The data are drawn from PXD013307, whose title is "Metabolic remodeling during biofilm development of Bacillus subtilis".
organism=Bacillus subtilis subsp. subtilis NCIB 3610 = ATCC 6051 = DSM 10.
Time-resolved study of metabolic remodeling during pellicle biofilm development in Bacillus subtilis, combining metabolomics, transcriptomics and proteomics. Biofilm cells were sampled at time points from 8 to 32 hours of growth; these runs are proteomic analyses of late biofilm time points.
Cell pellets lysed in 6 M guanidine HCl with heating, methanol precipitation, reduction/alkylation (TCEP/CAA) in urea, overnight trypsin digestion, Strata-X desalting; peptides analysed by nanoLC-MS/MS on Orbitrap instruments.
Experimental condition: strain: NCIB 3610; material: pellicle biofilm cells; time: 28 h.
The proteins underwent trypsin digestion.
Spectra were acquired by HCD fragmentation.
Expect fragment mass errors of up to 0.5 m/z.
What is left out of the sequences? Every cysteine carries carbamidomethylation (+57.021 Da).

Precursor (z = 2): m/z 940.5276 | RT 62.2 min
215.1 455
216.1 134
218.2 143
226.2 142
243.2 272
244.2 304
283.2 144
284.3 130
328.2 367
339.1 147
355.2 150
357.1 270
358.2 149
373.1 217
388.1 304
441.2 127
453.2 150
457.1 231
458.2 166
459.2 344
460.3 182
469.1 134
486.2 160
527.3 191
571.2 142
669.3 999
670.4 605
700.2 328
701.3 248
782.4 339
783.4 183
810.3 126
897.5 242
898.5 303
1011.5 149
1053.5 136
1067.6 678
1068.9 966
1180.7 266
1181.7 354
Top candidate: DVIENELGLDIPIAGLAK (confidence 0.99)
PTMs: none
Calculated monoisotopic mass: 1879.0302 Da
Error: +5.5 ppm
Explained intensity: 46%
Cleavages seen: 12 of 17
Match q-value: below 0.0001
Source protein: UvrABC system protein C (uvrC, P14951)
Position in protein: 464-481
Precursor neutral mass: 1879.041 Da
Stretches of unproven order: D1-V2, G8-L9, P12-I13, G15-L16, A17-K18
Annotated peaks: 215.1 b2, 218.2 y2, 328.2 b3, 388.1 y4, 441.2 y5-H2O, 457.1 b4, 459.2 y5, 571.2 b5, 669.3 y7, 700.2 b6, 782.4 y8, 783.4 y8 13C, 897.5 y9, 1067.6 y11, 1180.7 y12